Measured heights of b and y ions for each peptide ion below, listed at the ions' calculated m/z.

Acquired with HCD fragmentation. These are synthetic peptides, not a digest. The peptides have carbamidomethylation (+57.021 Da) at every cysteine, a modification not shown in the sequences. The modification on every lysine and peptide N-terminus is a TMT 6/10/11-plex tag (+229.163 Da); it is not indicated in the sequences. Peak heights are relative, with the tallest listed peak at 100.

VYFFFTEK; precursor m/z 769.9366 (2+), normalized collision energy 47
329.24	100	b1
376.28	30	y1
492.30	48	b2
505.32	10	y2
606.37	10	y3
639.37	21	b3
753.43	6	y4
786.44	8	b4
900.50	3	y5
933.51	2	b5
1047.57	1	y6

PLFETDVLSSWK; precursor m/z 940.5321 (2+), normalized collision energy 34
327.22	6	b1
376.28	100	y1
440.31	95	b2
562.36	47	y2
587.38	60	b3
649.39	41	y3
716.42	57	b4
736.42	67	y4
817.47	17	b5
849.50	40	y5
932.49	96	b6
948.57	57	y6
1031.56	35	b7
1063.60	17	y7
1144.65	29	b8
1164.65	29	y8
1231.68	13	b9
1293.69	20	y9
1318.71	5	b10
1440.76	16	y10
1504.79	3	b11
1553.84	4	y11

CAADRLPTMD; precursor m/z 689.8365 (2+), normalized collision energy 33
265.09	18	y2
366.13	5	y3
390.20	36	b1
402.21	82	b5^2
458.75	23	b6^2
461.24	18	b2
463.19	45	y4
507.27	5	b7^2
532.28	23	b3
557.80	59	b8^2
576.27	9	y5
623.32	100	b9^2
647.30	73	b4
732.37	77	y6
803.40	14	b5
918.43	18	y8
989.47	50	y9
1114.59	5	b8

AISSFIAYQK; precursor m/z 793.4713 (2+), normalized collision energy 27
301.21	81	b1
376.28	65	y1
414.29	100	b2
501.32	40	b3
504.33	49	y2
588.36	32	b4
667.40	62	y3
735.42	53	b5
738.43	88	y4
848.51	69	b6
851.52	45	y5
919.55	47	b7
998.59	20	y6
1082.61	22	b8
1085.62	19	y7
1172.65	52	y8
1210.67	19	b9
1285.74	29	y9

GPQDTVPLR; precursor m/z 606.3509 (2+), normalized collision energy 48
175.12	100	y1
287.19	41	b1
288.20	6	y2
384.24	3	b2
385.26	37	y3
484.32	14	y4
512.30	15	b3
585.37	31	y5
627.33	69	b4
700.40	11	y6
728.38	18	b5
827.45	3	b6
828.46	3	y7
925.51	2	y8

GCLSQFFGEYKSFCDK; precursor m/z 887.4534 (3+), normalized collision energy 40
287.19	16	b1
326.17	2	y3^2
376.28	100	y1
447.22	38	b2
491.30	10	y2
560.31	25	b3
621.85	3	y6^2
647.34	29	b4
651.33	16	y3
703.38	9	y7^2
775.40	45	b5
796.41	5	y9^2
798.40	18	y4
869.95	7	y10^2
885.43	30	y5
888.46	7	b11^2
922.47	30	b6
931.98	3	b12^2
943.48	3	y11^2
1051.03	4	y13^2
1069.53	15	b7
1126.56	11	b8
1143.04	7	b15^2
1242.69	3	y6
1255.60	16	b9
1405.76	5	y7
1418.66	7	b10

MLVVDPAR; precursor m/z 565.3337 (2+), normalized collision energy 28
175.12	7	y1
343.21	100	y3
361.21	4	b1
474.29	3	b2
573.36	4	b3
656.37	1	y6
672.43	2	b4
769.46	2	y7
787.46	69	b5
955.55	2	b7

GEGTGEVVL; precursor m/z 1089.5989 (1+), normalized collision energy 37
287.19	15	b1
416.23	29	b2
473.26	16	b3
574.30	16	b4
631.32	25	b5
760.37	100	b6
859.44	33	b7
958.50	10	b8

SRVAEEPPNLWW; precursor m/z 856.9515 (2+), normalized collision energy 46
205.10	3	y1
317.20	5	b1
391.18	2	y2
451.25	31	b6^2
473.30	11	b2
499.78	100	b7^2
548.30	14	b8^2
572.37	2	b3
605.32	18	b9^2
643.41	7	b4
772.45	26	b5
901.49	32	b6
998.55	3	b7
1209.64	7	b9